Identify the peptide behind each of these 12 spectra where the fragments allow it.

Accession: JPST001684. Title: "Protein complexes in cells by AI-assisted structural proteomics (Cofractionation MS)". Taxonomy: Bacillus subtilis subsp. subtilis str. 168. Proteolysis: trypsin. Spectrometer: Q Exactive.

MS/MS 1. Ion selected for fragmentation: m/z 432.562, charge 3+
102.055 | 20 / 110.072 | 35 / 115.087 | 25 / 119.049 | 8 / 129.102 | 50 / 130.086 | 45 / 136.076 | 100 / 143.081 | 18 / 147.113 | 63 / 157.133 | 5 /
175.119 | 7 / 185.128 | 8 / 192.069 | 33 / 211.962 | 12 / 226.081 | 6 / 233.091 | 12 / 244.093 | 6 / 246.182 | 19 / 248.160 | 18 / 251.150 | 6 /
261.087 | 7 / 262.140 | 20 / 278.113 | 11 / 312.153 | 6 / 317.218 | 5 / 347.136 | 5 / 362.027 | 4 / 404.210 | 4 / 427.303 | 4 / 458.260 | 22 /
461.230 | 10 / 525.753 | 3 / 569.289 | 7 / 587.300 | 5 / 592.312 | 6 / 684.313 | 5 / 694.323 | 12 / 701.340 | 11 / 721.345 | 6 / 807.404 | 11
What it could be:
- HARE(me)DAINEVK, low
- HAR(me)EDAINEVK, very low
- HARED(me)AINEVK, very low
Too few site-determining ions to place the modification firmly.
Marked peaks for the leading candidate:
102.055 → imm(E)
110.072 → imm(H)
129.102 → y1-H2O
130.086 → y1-NH3
147.113 → y1
246.182 → y2
312.153 → b5(2+)
404.210 → b7(2+)
461.230 → b8(2+)
525.753 → b9(2+)
694.323 → b6
807.404 → b7

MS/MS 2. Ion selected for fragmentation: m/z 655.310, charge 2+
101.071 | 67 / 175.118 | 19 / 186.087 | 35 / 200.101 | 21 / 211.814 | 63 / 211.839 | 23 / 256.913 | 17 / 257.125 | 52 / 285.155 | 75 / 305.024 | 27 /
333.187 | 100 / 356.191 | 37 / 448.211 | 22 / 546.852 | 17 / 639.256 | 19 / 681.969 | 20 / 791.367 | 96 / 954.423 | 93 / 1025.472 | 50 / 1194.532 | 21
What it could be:
- VGQAYGQGTN(deam)SAR, high
PTMs: deamidation on N10 | Theoretical neutral mass: 1308.6058 Da | Stretches of unproven order: V1-Q3, G6-T9, S11-A12
Marked peaks:
101.071 → imm(Q)
175.118 → y1
186.087 → int. GQ
200.101 → int. QA
257.125 → int. GQA
285.155 → b3
333.187 → y3
356.191 → b4
448.211 → y4
791.367 → y8
954.423 → y9

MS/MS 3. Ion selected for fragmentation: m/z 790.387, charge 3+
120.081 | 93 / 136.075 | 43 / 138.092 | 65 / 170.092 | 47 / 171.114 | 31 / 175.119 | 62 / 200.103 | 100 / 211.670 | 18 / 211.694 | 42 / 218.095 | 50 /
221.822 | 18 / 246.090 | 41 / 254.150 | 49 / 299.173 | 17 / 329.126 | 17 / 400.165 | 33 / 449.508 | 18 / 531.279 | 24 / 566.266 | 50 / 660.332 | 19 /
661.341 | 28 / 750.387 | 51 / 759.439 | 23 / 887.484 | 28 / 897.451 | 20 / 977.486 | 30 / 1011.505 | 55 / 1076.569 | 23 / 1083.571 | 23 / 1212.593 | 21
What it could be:
- AVQDTAQNDGMILNFALNYGGR via the M+1 peak, fairly high
PTMs: none | Theoretical neutral mass: 2367.1277 Da | Stretches of unproven order: A1-V2, D4-L13, A16-L17, N18-G21
Marked peaks:
120.081 → imm(F)
136.075 → imm(Y)
171.114 → b2
175.119 → y1
299.173 → b3
566.266 → y5
750.387 → y7
897.451 → y8
1011.505 → y9

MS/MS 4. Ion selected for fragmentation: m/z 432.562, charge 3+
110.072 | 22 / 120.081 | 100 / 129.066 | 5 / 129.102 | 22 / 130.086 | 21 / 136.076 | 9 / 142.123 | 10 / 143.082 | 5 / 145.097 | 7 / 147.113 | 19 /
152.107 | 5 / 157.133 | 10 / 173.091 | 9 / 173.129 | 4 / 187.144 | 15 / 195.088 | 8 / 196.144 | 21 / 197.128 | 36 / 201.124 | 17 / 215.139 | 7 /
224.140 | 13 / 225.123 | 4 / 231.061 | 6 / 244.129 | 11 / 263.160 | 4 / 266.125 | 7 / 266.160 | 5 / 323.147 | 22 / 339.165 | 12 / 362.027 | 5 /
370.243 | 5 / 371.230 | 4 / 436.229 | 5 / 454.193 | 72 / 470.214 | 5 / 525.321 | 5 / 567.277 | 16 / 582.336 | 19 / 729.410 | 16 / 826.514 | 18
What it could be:
- QLD(-h2o)DIFGHQIK, low
- QLDD(-h2o)IFGHQIK, low
Too few site-determining ions to place the modification firmly.
Marked peaks for the leading candidate:
110.072 → imm(H)
120.081 → imm(F)
129.102 → y1-H2O
130.086 → y1-NH3
147.113 → y1
195.088 → int. GH
224.140 → b2-H2O
225.123 → b2-NH3
263.160 → y4(2+)
266.125 → int. HQ
323.147 → int. GHQ
339.165 → b3
370.243 → y3-H2O
371.230 → y3-NH3
436.229 → int. GHQI
454.193 → b4
470.214 → int. FGHQ
567.277 → b5
582.336 → y5
729.410 → y6

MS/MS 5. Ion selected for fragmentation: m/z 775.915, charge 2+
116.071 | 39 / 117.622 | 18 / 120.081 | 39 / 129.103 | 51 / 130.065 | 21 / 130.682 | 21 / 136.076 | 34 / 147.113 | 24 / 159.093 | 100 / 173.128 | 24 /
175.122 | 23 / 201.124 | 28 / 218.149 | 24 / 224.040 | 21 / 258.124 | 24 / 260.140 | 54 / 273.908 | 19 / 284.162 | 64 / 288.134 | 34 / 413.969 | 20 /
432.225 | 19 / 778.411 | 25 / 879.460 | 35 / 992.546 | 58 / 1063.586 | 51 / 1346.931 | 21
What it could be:
- LSTWALTFE(me)QAAAK, medium
Marked peaks:
120.081 → imm(F)
129.103 → y1-H2O
147.113 → y1
159.093 → imm(W)
173.128 → a2
201.124 → b2
218.149 → y2
258.124 → int. WA
260.140 → int. TW-CO
284.162 → b3-H2O
288.134 → int. TW
778.411 → y7
879.460 → y8
992.546 → y9
1063.586 → y10

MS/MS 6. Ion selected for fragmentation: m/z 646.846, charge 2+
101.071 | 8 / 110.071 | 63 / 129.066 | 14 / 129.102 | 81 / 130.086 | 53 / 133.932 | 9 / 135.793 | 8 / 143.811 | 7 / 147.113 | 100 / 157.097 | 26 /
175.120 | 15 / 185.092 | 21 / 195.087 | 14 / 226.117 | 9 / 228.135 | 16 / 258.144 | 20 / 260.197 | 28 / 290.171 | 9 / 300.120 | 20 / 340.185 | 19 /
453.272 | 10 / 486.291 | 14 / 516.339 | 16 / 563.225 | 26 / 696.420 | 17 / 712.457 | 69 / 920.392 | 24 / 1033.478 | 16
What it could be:
- SPDSGHPVE(me)LIK, fairly high
PTMs: methylation on E9 | Theoretical neutral mass: 1291.6772 Da | Stretches of unproven order: S1-P2, S4-H6, P7-V8, E9-L10
Marked peaks:
110.071 → imm(H)
129.102 → y1-H2O
130.086 → y1-NH3
147.113 → y1
157.097 → a2
185.092 → b2
195.087 → int. GH
260.197 → y2
300.120 → b3
340.185 → int. PVE(me)
453.272 → int. PVE(me)L
516.339 → y4
563.225 → b6-H2O
712.457 → y6

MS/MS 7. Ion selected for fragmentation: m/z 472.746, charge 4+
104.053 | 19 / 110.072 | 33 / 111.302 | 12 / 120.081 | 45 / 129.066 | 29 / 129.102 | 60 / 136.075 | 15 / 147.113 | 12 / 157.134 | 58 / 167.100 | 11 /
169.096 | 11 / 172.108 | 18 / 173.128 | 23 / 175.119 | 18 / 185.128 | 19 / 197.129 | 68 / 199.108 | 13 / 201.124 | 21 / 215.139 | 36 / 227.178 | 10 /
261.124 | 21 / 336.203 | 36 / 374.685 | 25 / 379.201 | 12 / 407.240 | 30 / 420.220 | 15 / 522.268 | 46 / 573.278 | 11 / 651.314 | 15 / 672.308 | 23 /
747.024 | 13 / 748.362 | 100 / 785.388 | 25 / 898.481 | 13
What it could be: unknown

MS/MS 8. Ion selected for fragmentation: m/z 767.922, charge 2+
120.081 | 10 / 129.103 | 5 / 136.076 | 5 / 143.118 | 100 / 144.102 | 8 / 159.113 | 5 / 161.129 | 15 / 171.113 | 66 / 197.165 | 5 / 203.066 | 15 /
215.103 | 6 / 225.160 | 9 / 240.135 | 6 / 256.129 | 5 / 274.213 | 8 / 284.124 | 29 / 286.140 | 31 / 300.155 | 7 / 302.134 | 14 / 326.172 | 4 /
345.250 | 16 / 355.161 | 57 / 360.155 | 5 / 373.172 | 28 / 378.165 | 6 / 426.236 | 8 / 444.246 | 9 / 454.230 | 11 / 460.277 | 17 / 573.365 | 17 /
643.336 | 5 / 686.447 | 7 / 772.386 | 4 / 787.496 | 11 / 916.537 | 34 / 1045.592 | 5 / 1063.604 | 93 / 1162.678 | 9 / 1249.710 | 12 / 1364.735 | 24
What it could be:
- TFQ(deam)LLTQVSGRAGR, very low
Marked peaks:
120.081 → imm(F)
360.155 → b3-H2O
378.165 → b3
643.336 → b12-H2O(2+)

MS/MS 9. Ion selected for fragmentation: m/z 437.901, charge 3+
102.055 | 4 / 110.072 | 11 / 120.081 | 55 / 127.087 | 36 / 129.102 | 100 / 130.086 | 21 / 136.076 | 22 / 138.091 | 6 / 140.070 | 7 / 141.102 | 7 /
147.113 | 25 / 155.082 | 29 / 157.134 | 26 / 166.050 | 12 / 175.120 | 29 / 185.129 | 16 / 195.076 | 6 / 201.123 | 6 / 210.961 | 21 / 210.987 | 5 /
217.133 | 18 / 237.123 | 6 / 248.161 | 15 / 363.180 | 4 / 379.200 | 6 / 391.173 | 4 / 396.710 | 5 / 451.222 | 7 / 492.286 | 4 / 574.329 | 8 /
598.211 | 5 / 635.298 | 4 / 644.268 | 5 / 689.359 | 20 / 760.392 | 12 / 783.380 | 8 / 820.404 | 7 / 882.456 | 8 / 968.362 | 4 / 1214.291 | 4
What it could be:
- KGPFVD(-h2o)GHLMTK, fairly high
PTMs: dehydration on D6 | Theoretical neutral mass: 1310.6805 Da | Stretches of unproven order: K1-F4, D6-H8
Marked peaks:
110.072 → imm(H)
120.081 → imm(F)
129.102 → y1-H2O
130.086 → y1-NH3
147.113 → y1
248.161 → y2
379.200 → y3
391.173 → int. VD(-h2o)GH
492.286 → y4
635.298 → int. PFVD(-h2o)GH
783.380 → y7
820.404 → b8
882.456 → y8

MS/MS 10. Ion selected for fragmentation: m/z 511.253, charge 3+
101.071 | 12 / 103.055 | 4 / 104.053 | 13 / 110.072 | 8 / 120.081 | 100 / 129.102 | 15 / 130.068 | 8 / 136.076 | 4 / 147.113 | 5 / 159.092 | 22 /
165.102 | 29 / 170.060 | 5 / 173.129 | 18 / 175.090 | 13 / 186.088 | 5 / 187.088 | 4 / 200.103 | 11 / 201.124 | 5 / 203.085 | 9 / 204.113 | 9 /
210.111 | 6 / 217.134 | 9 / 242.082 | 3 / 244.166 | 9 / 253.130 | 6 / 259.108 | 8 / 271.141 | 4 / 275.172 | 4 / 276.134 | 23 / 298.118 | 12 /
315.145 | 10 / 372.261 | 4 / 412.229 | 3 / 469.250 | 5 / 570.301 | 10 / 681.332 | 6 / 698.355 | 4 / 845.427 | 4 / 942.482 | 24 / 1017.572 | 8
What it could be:
- FQWQPFQTGHGAK, high
PTMs: none | Theoretical neutral mass: 1530.7368 Da | Stretches of unproven order: F1-Q2, W3-Q4, G11-A12
Marked peaks:
101.071 → imm(Q)
110.072 → imm(H)
120.081 → imm(F)
129.102 → y1-H2O
147.113 → y1
159.092 → imm(W)
201.124 → y2-NH3
259.108 → b2-NH3
275.172 → y3
276.134 → b2
315.145 → int. QW
412.229 → y4
469.250 → y5
570.301 → y6
681.332 → y7-NH3
698.355 → y7
845.427 → y8
942.482 → y9

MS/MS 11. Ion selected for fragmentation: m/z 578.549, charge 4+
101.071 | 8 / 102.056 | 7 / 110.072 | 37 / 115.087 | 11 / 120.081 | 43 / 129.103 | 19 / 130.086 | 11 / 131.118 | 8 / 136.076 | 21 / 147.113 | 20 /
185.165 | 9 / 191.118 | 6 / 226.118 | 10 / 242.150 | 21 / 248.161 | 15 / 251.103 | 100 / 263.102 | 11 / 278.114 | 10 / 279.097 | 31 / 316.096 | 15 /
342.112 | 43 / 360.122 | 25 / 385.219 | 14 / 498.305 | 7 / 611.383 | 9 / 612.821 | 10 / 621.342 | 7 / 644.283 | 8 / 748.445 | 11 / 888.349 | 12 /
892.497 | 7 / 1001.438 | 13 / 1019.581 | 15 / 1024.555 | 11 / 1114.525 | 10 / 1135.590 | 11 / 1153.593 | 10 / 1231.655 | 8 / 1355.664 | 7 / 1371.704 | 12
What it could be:
- GTVFRQTM(ox)FAEFEHLIHTK via the M+3 peak, high
PTMs: oxidation on M8 | Theoretical neutral mass: 2307.1470 Da | Stretches of unproven order: G1-M8, F12-E13
Marked peaks:
101.071 → imm(Q)
102.056 → imm(E)
110.072 → imm(H)
120.081 → imm(F)
129.103 → y1-H2O
130.086 → y1-NH3
147.113 → y1
248.161 → y2
385.219 → y3
498.305 → y4
611.383 → y5
612.821 → y10(2+)
748.445 → y6
1024.555 → y8
1135.590 → y9-H2O
1153.593 → y9
1371.704 → y11

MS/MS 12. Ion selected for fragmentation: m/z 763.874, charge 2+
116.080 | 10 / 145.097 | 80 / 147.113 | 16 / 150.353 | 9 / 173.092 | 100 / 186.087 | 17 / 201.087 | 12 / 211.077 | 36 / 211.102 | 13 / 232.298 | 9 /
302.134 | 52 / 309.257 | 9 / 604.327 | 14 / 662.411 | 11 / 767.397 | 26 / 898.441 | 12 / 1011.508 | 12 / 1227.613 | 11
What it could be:
- TAEVDIMYGE(me)GISK, fairly high
PTMs: methylation on E10 | Theoretical neutral mass: 1525.7334 Da | Stretches of unproven order: T1-A2, V4-D5, G9-S13
Marked peaks:
145.097 → a2
147.113 → y1
173.092 → b2
201.087 → int. AE
302.134 → b3
604.327 → y6
767.397 → y7
898.441 → y8
1011.508 → y9